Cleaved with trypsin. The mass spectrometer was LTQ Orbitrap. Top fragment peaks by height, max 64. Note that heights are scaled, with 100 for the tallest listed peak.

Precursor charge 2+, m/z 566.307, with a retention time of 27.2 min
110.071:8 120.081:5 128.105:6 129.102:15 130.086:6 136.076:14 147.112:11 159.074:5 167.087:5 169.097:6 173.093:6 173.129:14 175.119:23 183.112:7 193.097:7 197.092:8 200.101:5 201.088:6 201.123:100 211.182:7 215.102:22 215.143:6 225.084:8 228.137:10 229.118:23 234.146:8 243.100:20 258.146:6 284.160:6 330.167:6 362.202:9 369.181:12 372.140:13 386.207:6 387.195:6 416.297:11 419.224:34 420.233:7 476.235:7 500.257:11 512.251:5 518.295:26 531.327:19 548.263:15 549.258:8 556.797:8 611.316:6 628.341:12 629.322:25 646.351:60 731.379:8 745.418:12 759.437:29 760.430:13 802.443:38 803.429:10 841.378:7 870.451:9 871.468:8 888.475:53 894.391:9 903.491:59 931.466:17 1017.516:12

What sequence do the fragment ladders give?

Precursor at m/z 566.307 and 2+, hence neutral mass 1130.599 Da.

y-ion ladder, read starting at the C-terminus, from H2O plus a proton (19.018):
y1 147.112: +128.094 = K
y2 234.146: +87.034 = S
y(n) 362.202: +128.056 = a gap that fits Q, or A + G (order open)
y(n) 419.224: +57.022 = G
y(n) 518.295: +99.071 = V
y(n) 646.351: +128.056 = Q
y(n) 745.418: +99.067 = V
y(n) 802.443: +57.025 = G
y(n) 903.491: +101.048 = T
Remainder from the last y ion to MH+: 228.12 = a gap that fits D + L/I, or E + V (order open)

b ions read from the N-terminal end; the starting point is a proton (1.007):
b2 229.118: +228.111 = a gap that fits D + L/I, or E + V, or M + P (order open)
b3 330.167: +101.049 = T

These steps get as far as (228.111 Da)TGVQVG(128.056 Da)SK, leaving the gaps open.

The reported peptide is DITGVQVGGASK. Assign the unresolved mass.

DI accounts for the 228.111 gap (calc. 228.111).
GA accounts for the 128.056 gap (calc. 128.059).
Total: 1130.593 Da calculated, 1130.599 Da from the precursor.

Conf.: good
Fragment annotation: y1-H2O+ at 129.102; y1-NH3+ at 130.086; y1+ at 147.112; a2+ at 201.123; b2+ at 229.118; y2+ at 234.146; int(TGV) at 258.146; b3+ at 330.167; y4+ at 362.202; b4-H2O+ at 369.181; y5+ at 419.224; y6+ at 518.295; y7-H2O+ at 628.341; y7-NH3+ at 629.322; y7+ at 646.351; y8+ at 745.418; y9+ at 802.443; y10+ at 903.491